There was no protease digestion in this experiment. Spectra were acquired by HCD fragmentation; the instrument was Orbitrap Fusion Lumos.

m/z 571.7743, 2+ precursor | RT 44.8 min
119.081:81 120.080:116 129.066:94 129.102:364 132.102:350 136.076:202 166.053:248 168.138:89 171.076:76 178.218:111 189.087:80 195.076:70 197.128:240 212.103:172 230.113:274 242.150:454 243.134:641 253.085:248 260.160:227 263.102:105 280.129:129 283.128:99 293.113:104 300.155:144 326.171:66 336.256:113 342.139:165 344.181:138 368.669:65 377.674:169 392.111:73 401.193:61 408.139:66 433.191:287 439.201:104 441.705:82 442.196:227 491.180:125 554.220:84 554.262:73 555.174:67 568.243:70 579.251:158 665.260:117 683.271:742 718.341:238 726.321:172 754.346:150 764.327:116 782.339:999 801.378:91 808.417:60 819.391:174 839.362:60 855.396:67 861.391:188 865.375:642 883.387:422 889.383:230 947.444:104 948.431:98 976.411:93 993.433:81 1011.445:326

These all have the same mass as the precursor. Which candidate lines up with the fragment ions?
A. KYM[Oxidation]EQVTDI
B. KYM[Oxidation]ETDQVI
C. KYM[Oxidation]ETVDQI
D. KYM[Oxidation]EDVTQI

D

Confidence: confident
Ions assigned:
132.102  y1
260.160  y2
439.201  b3
568.243  b4
683.271  b5
342.139  b5++
782.339  b6
883.387  b7
442.196  b7++
1011.445  b8
242.150  y2-H2O
243.134  y2-NH3
344.181  y3-NH3
665.260  b5-H2O
718.341  b6-CH4SO
764.327  b6-H2O
819.391  b7-CH4SO
865.375  b7-H2O
433.191  b7-H2O++
947.444  b8-CH4SO
993.433  b8-H2O
754.346  a6
855.396  a7
212.103  int. TQ-H2O
230.113  int. TQ
392.111  int. M[Oxidation]ED
491.180  int. M[Oxidation]EDV
555.174  int. YM[Oxidation]ED
136.076  imm(Y)